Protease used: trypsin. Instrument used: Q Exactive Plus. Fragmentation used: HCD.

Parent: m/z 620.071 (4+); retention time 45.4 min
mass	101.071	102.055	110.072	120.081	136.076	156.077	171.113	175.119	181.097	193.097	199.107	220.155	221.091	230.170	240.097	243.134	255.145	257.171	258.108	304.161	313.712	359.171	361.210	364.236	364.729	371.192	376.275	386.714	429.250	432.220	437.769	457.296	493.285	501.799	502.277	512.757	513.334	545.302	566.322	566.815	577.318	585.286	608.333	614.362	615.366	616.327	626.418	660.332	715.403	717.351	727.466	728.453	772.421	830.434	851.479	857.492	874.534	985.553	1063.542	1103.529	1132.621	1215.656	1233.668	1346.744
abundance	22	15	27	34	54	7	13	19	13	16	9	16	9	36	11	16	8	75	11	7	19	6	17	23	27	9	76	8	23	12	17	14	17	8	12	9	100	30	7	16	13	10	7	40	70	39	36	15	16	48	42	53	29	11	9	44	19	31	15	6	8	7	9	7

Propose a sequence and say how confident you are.
- [+229.1629]-MPSAVGYQPTLGTDLGDLQER, confident, 99%

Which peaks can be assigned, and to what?
101.071 (Q immonium), 102.055 (E immonium), 136.076 (Y immonium), 175.119 (y1), 230.170 (whole tag), 304.161 (y2), 361.210 (b1), 371.192 (internal LQE), 432.220 (y3), 585.286 (internal PTLGTD), 616.327 (b4), 660.332 (y5), 715.403 (b5), 717.351 (y6), 772.421 (b6), 830.434 (y7), 1063.542 (b8), 1103.529 (y10)

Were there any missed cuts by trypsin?
Zero.

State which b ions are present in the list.
b1, b4, b5, b6 and b8.